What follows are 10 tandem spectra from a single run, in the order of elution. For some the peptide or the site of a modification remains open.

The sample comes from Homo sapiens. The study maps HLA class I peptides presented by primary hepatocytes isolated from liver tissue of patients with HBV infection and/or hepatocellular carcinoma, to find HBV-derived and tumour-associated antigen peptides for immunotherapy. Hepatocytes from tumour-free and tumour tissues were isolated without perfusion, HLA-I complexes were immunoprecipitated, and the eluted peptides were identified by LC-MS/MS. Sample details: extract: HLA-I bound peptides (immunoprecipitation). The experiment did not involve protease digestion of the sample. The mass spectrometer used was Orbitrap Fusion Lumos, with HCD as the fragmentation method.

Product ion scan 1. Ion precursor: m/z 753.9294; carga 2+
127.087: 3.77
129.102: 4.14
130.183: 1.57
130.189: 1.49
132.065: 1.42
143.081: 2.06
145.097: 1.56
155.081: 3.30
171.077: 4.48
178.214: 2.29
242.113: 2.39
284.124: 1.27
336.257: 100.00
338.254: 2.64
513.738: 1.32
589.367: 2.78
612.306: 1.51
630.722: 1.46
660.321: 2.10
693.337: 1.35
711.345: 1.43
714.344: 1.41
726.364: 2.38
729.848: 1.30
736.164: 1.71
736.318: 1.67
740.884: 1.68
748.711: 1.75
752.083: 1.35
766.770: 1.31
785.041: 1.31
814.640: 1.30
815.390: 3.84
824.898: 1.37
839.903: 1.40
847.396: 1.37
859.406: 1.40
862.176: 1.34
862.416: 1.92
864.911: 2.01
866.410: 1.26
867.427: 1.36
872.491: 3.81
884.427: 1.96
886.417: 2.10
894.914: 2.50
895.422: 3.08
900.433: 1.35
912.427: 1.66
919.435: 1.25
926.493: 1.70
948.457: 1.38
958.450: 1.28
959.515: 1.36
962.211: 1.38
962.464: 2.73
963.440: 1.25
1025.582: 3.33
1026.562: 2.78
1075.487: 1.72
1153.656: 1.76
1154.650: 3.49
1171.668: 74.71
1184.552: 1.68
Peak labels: -
Potential peptides: no peptide assigned
Neutral mass: 1505.844 Da

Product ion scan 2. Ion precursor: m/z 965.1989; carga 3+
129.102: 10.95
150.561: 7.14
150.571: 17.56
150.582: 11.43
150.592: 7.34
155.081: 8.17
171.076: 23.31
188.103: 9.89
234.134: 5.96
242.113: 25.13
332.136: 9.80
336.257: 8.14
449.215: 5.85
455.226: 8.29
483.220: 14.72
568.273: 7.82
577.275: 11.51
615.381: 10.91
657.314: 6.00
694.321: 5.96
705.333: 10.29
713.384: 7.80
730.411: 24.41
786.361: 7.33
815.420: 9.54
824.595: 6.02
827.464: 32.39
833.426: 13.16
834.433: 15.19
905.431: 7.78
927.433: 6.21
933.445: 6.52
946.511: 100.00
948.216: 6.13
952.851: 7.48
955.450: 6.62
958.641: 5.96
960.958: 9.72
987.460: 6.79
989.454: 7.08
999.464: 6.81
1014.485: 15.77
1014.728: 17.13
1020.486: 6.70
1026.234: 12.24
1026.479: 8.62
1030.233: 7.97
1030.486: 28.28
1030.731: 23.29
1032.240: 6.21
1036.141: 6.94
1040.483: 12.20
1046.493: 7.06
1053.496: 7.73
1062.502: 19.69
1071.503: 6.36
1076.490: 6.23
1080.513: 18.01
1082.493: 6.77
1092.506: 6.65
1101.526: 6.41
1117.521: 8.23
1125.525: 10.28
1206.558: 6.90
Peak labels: -
Potential peptides: no reliable match
Neutral mass: 2892.575 Da

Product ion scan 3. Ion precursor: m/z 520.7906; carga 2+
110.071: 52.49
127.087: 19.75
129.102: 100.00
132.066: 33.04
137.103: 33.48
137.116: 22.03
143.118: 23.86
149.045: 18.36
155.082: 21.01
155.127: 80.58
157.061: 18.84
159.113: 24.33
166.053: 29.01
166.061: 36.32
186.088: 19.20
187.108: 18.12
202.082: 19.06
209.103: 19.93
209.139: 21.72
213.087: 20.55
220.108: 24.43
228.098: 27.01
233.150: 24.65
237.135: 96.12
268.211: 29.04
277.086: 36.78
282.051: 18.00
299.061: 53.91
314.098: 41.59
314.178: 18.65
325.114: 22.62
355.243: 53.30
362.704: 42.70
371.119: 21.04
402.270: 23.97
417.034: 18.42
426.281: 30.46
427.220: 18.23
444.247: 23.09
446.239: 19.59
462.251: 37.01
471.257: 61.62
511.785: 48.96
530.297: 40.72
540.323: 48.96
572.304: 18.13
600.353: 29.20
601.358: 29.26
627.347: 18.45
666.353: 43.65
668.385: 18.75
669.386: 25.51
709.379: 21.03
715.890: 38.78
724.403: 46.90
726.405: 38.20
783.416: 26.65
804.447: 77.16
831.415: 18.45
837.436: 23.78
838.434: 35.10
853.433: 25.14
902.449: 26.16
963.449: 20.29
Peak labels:
- 233.150: y2 +TL
- 804.447: y7
- 471.257: y8^2 +H
- 237.135: b2 +VH
- 462.251: y8-H2O^2
- 446.239: b8-H2O^2
- 209.139: a2
- 511.785: precursor-H2O^2
- 444.247: TDKV internal
- 110.071: imm H
Potential peptides:
1. VHTDKVQTL, probability 30%
Neutral mass: 1039.567 Da

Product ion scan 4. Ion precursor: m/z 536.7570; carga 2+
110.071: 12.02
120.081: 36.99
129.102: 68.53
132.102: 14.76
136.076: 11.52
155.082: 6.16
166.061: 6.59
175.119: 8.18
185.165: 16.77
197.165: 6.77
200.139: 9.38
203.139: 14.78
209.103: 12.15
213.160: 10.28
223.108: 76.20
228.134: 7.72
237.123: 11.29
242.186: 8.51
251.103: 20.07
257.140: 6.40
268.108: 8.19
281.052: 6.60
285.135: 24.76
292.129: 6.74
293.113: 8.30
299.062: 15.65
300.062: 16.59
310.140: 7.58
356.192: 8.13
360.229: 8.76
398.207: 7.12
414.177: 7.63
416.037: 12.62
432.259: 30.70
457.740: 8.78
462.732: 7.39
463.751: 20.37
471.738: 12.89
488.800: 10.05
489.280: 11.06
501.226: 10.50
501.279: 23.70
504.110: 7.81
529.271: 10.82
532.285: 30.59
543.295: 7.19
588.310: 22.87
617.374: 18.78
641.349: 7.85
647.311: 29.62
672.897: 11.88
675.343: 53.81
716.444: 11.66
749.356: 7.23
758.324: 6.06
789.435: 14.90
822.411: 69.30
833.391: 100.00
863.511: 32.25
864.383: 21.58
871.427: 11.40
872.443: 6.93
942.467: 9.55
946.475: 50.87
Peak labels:
- 175.119: y1 +R
- 501.279: y4 +PTQ
- 588.310: y5 +S
- 675.343: y6 +S
- 822.411: y7 +F
- 251.103: b2 +SY
- 223.108: a2
- 120.081: imm F
- 136.076: imm Y
Potential peptides:
1. SYFSSPTQR, probability 95%
Monoisotopic mass: 1071.4985 Da; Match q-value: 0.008; From protein: Fibrocystin-L (PKHD1L1, Q86WI1); Neutral mass: 1071.499 Da; Order not fixed by the main ion series: S1-Y2, P6-Q8

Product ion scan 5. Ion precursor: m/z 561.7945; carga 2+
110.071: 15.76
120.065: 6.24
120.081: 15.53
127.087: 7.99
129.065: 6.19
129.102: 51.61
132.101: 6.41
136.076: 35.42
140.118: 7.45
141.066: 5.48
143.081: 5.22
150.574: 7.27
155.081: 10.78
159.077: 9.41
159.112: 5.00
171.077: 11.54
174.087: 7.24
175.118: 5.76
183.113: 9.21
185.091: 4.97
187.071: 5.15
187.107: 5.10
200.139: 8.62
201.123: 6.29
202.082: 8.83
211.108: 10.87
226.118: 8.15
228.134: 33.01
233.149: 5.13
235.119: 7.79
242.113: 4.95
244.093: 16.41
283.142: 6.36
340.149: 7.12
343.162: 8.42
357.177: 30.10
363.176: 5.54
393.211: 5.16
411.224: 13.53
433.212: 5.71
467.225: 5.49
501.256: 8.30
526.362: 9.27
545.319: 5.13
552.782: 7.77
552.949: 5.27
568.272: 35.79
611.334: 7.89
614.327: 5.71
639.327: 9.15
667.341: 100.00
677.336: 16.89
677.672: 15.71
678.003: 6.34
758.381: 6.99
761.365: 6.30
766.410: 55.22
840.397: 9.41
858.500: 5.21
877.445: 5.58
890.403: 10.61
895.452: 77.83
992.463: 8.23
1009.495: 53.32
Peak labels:
- 467.225: y3 +REY
- 568.272: y4 +T
- 667.341: y5 +V
- 766.410: y6 +V
- 895.452: y7 +E
- 1009.495: y8 +N
- 228.134: b2 +IN
- 357.177: b3 +E
- 877.445: y7-H2O
- 992.463: y8-NH3
- 211.108: b2-NH3
- 340.149: b3-NH3
- 200.139: a2
- 183.113: VT-H2O internal
- 201.123: VT internal
- 244.093: NE internal
- 343.162: NEV internal
- 136.076: imm Y
Potential peptides:
1. INEVVTREY, probability 98%
Monoisotopic mass: 1121.5717 Da; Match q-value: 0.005; From protein: Large ribosomal subunit protein eL31 (RPL31, P62899); Neutral mass: 1121.574 Da; Order not fixed by the main ion series: R7-Y9

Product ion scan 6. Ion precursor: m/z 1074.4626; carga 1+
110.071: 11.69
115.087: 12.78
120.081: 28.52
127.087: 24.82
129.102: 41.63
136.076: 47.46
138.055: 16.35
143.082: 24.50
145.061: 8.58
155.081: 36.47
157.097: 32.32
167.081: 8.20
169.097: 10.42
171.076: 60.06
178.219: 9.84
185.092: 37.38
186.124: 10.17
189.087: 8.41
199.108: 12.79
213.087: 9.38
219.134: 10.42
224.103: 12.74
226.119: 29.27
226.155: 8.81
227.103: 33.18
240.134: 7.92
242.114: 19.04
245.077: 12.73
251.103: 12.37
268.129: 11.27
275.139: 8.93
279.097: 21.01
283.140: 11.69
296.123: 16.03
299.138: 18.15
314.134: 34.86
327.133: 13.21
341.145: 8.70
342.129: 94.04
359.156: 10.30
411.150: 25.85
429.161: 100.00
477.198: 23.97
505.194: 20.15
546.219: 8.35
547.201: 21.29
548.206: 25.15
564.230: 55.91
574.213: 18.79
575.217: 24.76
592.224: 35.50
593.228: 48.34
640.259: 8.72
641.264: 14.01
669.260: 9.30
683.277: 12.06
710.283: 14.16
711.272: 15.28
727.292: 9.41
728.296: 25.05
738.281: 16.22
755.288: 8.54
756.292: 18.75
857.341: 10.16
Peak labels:
- 219.134: y2 +SL
- 185.092: b2 +SP
- 314.134: b3 +E
- 429.161: b4 +D
- 592.224: b5 +Y
- 755.288: b6 +Y
- 411.150: b4-H2O
- 574.213: b5-H2O
- 157.097: a2
- 564.230: a5
- 727.292: a6
- 342.129: PED internal
- 505.194: PEDY internal
- 136.076: imm Y
Potential peptides:
1. SPEDYYTSL, probability 90%
Monoisotopic mass: 1073.4553 Da; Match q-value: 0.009; From protein: Endothelial PAS domain-containing protein 1 (EPAS1, Q99814); Neutral mass: 1073.455 Da; Order not fixed by the main ion series: S1-P2, S8-L9

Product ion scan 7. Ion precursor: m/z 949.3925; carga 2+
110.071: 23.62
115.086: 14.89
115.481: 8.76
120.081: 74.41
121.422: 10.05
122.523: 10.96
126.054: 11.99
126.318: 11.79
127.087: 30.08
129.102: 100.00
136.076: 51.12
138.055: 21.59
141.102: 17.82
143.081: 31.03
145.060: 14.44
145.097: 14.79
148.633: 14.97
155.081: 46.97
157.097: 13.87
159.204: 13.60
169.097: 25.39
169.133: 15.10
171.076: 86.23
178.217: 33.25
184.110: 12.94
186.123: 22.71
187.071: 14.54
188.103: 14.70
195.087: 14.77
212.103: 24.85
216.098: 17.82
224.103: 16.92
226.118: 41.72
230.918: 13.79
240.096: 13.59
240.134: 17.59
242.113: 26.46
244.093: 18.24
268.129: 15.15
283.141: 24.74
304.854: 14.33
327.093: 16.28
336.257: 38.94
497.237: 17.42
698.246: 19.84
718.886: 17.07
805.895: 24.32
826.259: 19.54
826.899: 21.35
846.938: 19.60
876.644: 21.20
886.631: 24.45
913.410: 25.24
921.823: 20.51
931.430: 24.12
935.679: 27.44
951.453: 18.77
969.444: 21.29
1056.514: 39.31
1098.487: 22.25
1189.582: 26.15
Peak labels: -
Potential peptides: none found
Neutral mass: 1896.770 Da

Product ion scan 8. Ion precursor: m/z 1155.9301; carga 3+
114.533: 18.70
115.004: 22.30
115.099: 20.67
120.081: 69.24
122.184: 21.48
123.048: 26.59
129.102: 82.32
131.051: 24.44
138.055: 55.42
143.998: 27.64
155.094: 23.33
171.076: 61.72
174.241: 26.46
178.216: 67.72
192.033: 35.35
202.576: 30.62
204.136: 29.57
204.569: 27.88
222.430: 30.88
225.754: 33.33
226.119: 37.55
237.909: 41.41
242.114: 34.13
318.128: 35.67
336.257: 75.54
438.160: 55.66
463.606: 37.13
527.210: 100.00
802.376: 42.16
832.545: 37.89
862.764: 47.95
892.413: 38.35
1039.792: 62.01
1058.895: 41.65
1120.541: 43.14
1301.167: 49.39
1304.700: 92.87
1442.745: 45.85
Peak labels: -
Potential peptides: no peptide assigned
Neutral mass: 3464.768 Da

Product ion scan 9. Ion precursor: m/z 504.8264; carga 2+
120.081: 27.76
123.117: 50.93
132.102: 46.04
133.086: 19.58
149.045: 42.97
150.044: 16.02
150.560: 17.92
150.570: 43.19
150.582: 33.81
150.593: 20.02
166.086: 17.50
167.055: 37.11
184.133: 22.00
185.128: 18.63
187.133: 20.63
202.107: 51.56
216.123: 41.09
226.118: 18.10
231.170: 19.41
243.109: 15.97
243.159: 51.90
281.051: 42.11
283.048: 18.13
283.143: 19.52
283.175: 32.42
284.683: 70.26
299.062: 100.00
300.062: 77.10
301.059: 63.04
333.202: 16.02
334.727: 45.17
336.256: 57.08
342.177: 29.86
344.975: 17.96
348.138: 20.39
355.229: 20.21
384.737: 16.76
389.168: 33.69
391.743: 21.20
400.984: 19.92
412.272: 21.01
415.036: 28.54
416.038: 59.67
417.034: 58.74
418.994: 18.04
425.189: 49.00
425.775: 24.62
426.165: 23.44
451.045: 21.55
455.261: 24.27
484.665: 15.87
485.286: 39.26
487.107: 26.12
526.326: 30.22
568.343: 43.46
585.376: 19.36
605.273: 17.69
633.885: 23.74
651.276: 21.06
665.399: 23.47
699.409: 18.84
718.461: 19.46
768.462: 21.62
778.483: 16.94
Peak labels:
- 132.102: y1 +L
- 231.170: y2 +V
- 243.109: b2 +NQ
- 342.177: b3 +V
- 455.261: b4 +I
- 568.343: b5 +I
- 665.399: b6 +P
- 778.483: b7 +L
Potential peptides:
1. NQVIIPLVL, probability 90%
Monoisotopic mass: 1007.6379 Da; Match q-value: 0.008; From protein: Mediator of RNA polymerase II transcription subunit 8 (MED8, Q96G25); Neutral mass: 1007.638 Da; Order not fixed by the main ion series: N1-Q2

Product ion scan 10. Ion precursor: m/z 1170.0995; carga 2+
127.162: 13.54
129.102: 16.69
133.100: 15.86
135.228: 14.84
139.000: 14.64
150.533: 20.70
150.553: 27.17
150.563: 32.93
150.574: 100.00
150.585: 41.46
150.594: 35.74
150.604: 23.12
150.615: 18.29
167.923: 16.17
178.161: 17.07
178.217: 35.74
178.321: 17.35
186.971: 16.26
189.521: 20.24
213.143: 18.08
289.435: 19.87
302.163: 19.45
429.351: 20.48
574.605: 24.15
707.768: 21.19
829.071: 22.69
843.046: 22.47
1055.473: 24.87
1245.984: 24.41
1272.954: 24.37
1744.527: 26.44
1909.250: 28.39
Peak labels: -
Potential peptides: unidentified
Neutral mass: 2338.184 Da